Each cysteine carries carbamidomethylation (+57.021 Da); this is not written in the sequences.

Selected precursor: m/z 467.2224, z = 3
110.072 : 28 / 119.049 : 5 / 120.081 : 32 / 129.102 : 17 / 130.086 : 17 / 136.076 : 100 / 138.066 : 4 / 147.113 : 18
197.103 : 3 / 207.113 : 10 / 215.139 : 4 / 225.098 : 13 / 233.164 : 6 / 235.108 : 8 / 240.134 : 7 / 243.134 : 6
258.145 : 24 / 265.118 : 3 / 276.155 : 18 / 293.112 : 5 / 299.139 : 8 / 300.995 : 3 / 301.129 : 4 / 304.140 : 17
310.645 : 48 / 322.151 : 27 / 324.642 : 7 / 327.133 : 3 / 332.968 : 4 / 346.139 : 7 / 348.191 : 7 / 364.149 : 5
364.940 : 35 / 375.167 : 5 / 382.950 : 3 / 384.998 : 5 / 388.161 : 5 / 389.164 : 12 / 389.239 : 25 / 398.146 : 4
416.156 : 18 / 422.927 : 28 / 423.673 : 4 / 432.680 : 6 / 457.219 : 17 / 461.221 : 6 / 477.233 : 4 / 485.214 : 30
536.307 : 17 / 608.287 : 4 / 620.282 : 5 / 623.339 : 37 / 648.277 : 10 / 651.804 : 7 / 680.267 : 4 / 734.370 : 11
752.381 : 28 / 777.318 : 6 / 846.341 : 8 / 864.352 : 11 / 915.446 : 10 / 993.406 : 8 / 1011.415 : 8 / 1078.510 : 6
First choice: PSHYYESFLEK, confident
Modified residues: none
Elemental formula: C66H90N14O20
Calculated mass: 1398.6456 Da
Mass error: -0.2 ppm
Intensity explained: 79%
Bonds covered: 10 of 10
Protein match: Signal-transducing adaptor protein 2 (STAP2, Q9UGK3)
Species: Homo sapiens
Identified fragments:
imm. H: 110.07
imm. F: 120.08
y1-H2O: 129.10
y1-NH3: 130.09
imm. Y: 136.08
y1: 147.11
internal SH-CO: 197.10
internal SF-CO: 207.11
internal LE-CO: 215.14
internal SH: 225.10
internal SF: 235.11
internal LE: 243.13
y2-H2O: 258.15
internal YE-CO: 265.12
y2: 276.16
internal YE: 293.11
internal YY-CO: 299.14
internal HY: 301.13
b3-H2O: 304.14
b3: 322.15
b5++: 324.64
internal YY: 327.13
internal ESF-H2O: 346.14
internal SFL: 348.19
internal ESF: 364.15
internal SHY: 388.16
b6++: 389.16
y3: 389.24
b7-H2O++: 423.67
b7++: 432.68
a4: 457.22
precursor-H2O+++: 461.22
internal ESFL: 477.23
b4: 485.21
y4: 536.31
y9++: 608.29
a5: 620.28
y5: 623.34
b5: 648.28
y10++: 651.80
y6-H2O: 734.37
y6: 752.38
b6: 777.32
b7-H2O: 846.34
b7: 864.35
y7: 915.45
b8-H2O: 993.41
b8: 1011.42
y8: 1078.51

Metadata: Sample source (organism): Homo sapiens. Peptides were fragmented with HCD.